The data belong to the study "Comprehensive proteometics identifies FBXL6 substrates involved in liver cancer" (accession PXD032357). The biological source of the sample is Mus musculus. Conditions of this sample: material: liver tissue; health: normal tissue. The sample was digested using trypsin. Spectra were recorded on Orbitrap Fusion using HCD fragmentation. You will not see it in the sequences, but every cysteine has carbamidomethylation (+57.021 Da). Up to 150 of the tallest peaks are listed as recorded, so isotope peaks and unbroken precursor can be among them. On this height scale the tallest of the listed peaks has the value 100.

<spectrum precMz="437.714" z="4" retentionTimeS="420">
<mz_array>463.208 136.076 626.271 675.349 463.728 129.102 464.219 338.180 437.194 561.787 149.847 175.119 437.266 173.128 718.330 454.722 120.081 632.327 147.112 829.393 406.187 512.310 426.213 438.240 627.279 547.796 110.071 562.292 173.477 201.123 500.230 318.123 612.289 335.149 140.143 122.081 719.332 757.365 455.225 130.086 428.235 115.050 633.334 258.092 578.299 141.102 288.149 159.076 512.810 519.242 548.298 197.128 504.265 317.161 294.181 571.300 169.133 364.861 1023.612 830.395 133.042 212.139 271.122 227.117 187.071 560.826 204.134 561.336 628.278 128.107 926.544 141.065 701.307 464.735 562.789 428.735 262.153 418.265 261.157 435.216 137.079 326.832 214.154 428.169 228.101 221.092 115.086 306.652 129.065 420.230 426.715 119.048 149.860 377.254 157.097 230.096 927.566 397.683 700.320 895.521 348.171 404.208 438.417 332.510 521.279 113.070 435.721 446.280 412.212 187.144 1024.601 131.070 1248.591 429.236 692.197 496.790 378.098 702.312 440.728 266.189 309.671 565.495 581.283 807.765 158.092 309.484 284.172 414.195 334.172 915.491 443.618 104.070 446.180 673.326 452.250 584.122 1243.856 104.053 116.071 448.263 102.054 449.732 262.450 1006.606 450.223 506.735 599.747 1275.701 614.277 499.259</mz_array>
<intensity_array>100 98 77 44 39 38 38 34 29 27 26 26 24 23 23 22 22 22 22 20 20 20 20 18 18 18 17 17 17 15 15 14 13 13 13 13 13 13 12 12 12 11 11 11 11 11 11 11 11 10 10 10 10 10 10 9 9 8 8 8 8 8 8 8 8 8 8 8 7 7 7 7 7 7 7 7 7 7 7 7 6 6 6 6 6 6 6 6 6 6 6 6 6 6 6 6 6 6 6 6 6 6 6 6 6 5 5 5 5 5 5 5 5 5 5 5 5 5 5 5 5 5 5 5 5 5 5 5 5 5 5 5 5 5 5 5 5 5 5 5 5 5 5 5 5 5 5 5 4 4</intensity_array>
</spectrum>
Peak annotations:
mz,ion
175.119,y1 +R
335.149,y2 +C
406.187,y3 +A
463.208,y4 +G
626.271,y5 +Y
288.149,b2 +MR
500.230,b4 +PD
614.277,b5 +N
701.307,b6 +S
829.393,b7 +K
463.728,b8(2+) +P
561.787,b10(2+) +PV
158.092,y1-NH3
318.123,y2-NH3
446.180,y4-NH3
673.326,y12-H2O(2+)
271.122,b2-NH3
454.722,b8-H2O(2+)
294.181,int. PPV
104.053,M immonium
133.042,C(cam) immonium
136.076,Y immonium
137.079,Y immonium 13C
455.225,b8-H2O(2+) 13C
562.292,b10(2+) 13C
562.789,b10(2+) 13C2
627.279,y5 13C
628.278,y5 13C2
702.312,b6 13C
830.395,b7 13C
Best hit: MRPDNSKPPVYGACR
Estimated confidence: 0.99
Also possible: none close
Mods: only the fixed ones; Calculated mass: 1746.8294 Da; Matched intensity: 35%; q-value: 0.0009; Protein: Fumarylacetoacetase (Fah, P35505); Precursor neutral mass: 1746.827 Da; Residues the ladder does not order: M1-R2, P3-D4, P9-V10